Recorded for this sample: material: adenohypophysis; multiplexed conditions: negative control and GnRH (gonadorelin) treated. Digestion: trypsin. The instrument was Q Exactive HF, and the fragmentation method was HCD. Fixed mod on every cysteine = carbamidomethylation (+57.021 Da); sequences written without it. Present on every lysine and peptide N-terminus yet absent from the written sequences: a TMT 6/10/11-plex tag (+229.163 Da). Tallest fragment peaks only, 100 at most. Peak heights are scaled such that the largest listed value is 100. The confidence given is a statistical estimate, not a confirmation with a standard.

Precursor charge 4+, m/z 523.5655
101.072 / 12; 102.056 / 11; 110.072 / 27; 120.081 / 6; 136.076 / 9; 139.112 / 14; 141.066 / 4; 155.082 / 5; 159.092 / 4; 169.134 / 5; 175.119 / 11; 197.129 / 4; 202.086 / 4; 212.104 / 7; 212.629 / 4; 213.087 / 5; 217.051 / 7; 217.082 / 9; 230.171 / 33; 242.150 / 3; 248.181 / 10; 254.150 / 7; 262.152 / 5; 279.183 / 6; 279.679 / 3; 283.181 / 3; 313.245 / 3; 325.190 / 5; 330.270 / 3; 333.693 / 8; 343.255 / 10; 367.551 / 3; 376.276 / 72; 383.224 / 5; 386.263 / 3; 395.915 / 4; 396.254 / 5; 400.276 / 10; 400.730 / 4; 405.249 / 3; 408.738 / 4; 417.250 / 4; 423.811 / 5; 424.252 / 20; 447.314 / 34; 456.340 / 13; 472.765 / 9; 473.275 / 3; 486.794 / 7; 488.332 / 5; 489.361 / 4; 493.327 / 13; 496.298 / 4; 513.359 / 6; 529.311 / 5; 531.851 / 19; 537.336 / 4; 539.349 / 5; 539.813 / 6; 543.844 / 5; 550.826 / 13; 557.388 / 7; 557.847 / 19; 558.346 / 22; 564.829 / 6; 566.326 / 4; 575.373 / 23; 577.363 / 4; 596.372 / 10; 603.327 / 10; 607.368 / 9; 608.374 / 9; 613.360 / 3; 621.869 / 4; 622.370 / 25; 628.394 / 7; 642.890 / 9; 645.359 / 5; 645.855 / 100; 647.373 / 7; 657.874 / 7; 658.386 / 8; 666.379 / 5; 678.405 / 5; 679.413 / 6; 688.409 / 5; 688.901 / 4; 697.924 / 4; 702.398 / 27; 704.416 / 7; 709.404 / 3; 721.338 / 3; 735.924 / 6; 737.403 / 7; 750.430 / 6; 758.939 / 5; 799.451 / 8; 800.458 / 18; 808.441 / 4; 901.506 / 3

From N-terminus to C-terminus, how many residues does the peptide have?
15 amino acid residues.

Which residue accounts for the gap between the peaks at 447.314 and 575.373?
The difference is 128.059, which corresponds to glutamine (Q), residue mass 128.059.

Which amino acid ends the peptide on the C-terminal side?
K = lysine.

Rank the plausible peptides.
SRPPPINSPDILQAK, secure

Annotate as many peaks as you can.
101.072: imm Q; 230.171: whole tag; 279.679: y3-NH3++; 325.190: PIN internal; 376.276: y1; 405.249: PPPI internal; 447.314: y2; 496.298: b7++; 539.813: b8++; 550.826: y8++; 558.346: y3-NH3; 575.373: y3; 645.855: b10++; 702.398: b11++; 750.430: b12-NH3++; 758.939: b12++
Another precursor seems to contribute: GHLETPVWIER (3+), giving 175.119: y1; 424.252: b2; 537.336: b3; 603.327: y4; 666.379: b4; 799.451: y6